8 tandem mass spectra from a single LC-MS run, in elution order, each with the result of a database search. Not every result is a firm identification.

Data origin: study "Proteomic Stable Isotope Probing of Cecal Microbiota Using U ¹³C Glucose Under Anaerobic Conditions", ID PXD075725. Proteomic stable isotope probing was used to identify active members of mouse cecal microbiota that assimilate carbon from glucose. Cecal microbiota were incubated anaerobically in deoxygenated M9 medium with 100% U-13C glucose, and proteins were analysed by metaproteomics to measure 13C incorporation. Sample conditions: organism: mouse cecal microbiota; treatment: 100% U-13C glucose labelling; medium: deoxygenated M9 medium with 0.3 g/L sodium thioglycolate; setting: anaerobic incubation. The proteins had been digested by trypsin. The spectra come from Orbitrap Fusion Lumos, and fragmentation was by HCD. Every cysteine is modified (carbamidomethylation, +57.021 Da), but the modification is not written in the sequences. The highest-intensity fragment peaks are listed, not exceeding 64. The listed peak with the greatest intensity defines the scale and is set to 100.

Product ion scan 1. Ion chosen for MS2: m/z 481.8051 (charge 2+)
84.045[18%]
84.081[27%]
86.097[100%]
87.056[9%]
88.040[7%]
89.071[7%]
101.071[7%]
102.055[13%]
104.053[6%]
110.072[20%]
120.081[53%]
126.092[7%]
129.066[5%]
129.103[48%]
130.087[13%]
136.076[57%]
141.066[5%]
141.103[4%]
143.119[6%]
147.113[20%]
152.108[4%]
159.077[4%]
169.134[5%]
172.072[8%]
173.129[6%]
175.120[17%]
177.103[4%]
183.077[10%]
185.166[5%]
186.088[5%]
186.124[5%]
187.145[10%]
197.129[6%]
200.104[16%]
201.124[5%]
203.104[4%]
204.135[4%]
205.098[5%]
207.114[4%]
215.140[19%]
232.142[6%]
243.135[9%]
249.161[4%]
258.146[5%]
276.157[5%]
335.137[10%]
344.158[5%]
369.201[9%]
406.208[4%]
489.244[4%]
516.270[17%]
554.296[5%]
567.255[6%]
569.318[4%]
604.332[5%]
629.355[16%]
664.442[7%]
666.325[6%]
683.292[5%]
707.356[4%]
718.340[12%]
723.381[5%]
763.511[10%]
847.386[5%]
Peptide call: AQVYILKK (very low, 30%)
Precursor neutral mass: 961.596 Da
Peak assignments: 147.113 y1, 664.442 y5, 763.511 y6, 200.104 b2, 129.103 y1-H2O, 130.087 y1-NH3, 183.077 b2-NH3, 84.045 imm. Q-NH3, 84.081 imm. K-NH3, 86.097 imm. L/I, 101.071 imm. Q, 136.076 imm. Y

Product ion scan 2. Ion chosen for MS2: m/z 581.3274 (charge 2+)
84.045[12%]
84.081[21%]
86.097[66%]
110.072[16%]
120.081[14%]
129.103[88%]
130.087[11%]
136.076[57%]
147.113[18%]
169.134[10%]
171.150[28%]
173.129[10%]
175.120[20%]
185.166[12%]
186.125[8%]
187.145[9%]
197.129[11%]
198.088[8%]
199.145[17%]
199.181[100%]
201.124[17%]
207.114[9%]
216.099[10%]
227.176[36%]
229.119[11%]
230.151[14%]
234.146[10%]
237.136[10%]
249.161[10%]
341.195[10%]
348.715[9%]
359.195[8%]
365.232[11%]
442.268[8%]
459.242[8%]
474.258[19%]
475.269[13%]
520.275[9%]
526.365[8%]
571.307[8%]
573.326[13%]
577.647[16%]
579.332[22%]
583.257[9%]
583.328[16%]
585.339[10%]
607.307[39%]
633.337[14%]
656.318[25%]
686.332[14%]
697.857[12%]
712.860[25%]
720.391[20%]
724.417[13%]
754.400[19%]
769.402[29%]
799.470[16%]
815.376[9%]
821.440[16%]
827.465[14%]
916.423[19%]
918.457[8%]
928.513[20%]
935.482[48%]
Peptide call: unknown
Precursor neutral mass: 1160.640 Da

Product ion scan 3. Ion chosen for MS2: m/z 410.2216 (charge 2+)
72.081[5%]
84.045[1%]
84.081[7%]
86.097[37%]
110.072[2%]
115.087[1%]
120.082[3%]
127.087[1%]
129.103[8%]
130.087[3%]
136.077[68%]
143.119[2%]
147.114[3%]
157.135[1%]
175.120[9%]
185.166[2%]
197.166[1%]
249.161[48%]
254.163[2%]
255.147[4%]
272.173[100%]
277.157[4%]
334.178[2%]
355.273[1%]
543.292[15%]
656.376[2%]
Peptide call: YIGVDPR (moderate, 75%)
Precursor neutral mass: 818.429 Da
Peak assignments: 175.120 y1, 272.173 y2, 543.292 y5, 656.376 y6, 277.157 b2, 334.178 b3, 254.163 y2-H2O, 255.147 y2-NH3, 249.161 a2, 72.081 imm. V, 86.097 imm. L/I, 136.077 imm. Y

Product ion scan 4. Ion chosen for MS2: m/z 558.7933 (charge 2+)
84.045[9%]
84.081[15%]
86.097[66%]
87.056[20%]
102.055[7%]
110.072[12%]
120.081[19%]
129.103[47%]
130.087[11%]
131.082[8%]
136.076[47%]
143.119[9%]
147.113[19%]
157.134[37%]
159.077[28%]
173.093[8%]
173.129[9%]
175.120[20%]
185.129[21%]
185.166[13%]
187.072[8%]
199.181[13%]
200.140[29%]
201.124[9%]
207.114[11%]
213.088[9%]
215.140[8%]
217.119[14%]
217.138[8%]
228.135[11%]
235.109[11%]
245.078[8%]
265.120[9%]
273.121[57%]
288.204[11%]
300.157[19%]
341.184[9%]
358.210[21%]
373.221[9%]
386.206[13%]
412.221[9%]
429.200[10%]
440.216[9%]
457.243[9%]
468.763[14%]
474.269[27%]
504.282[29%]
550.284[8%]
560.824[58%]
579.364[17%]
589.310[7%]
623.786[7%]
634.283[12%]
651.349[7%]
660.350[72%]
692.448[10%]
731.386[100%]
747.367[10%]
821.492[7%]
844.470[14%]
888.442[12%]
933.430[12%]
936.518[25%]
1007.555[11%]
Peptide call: no confident match
Precursor neutral mass: 1115.572 Da

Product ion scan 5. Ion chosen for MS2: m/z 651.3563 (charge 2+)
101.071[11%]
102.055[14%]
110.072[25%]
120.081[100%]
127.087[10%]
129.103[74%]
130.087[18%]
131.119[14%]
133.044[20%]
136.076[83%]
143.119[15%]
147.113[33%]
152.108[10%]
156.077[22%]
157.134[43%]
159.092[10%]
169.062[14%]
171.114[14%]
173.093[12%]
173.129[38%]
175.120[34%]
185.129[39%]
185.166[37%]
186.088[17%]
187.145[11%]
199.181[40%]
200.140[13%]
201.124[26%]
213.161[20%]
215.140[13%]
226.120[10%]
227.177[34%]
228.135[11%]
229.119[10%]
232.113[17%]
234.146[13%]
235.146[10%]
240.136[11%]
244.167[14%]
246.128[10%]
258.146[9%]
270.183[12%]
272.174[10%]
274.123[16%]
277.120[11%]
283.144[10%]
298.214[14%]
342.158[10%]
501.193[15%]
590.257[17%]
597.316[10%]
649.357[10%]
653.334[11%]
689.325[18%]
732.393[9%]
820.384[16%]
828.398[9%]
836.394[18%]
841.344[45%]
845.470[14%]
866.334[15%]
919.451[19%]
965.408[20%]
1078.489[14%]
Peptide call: LGVIVDTSDNIR (moderate, 75%)
Precursor neutral mass: 1300.698 Da
Peak assignments: 175.120 y1, 820.384 y7, 919.451 y8, 171.114 b2, 270.183 b3, 143.119 a2

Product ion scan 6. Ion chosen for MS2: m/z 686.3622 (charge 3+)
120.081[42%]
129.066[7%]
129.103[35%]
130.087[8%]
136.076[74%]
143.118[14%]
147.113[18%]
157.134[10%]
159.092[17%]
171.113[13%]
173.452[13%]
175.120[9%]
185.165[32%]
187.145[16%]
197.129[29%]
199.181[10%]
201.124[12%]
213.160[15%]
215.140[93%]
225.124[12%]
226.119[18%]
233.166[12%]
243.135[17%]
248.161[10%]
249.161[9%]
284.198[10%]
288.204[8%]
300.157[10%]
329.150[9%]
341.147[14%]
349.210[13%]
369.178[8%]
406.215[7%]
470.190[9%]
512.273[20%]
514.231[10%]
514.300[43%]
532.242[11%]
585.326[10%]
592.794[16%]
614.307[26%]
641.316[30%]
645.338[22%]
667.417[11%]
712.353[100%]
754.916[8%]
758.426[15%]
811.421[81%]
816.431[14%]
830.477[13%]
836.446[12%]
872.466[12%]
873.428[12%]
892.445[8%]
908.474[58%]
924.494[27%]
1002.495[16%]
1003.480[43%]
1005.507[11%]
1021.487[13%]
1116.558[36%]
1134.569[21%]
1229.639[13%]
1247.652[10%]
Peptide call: not identified
Precursor neutral mass: 2056.065 Da

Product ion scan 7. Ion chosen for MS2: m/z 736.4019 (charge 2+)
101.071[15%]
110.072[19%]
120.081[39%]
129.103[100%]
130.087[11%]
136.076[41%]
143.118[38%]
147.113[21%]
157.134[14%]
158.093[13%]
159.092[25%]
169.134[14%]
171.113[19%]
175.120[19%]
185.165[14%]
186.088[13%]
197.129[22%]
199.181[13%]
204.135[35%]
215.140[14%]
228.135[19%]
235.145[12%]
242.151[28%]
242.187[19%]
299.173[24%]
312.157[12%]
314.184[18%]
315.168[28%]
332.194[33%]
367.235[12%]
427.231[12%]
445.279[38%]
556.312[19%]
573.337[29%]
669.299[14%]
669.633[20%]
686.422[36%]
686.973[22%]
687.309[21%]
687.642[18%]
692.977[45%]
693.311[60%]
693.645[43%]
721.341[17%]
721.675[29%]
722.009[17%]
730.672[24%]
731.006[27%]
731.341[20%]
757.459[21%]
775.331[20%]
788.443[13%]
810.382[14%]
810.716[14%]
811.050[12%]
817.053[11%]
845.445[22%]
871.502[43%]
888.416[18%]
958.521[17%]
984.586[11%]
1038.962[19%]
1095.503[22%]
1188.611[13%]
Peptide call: AVITEILEIDAER (low, 60%)
Precursor neutral mass: 1470.789 Da
Peak assignments: 175.120 y1, 845.445 y7, 958.521 y8, 1188.611 y10, 171.113 b2, 158.093 y1-NH3, 367.235 b4-H2O, 143.118 a2
Probably mixed in: LKEECDIPVMHDDQHGTAIISGAGLLNALQIQGK, 5+, precursor 735.18. Ions: 147.113 y1, 204.135 y2, 242.187 b2, 332.194 y3, 445.279 y4, 573.337 y5, 686.422 y6, 757.459 y7, 775.331 b6, 871.502 y8, 888.416 b7, 984.586 y9

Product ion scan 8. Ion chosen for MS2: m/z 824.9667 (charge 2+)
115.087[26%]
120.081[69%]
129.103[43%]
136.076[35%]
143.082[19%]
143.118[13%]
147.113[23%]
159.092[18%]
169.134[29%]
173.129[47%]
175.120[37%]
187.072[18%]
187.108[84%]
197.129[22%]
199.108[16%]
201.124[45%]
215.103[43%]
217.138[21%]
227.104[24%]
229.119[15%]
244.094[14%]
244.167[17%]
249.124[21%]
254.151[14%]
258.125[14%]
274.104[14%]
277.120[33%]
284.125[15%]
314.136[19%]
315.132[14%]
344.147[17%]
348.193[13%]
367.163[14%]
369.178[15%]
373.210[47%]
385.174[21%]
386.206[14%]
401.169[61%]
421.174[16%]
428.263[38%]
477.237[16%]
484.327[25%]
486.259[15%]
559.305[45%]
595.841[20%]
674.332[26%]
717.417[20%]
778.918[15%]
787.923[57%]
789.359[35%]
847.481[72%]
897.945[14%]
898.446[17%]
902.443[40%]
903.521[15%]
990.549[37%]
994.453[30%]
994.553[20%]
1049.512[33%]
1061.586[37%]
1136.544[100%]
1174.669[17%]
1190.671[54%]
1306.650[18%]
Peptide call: unassigned
Precursor neutral mass: 1647.919 Da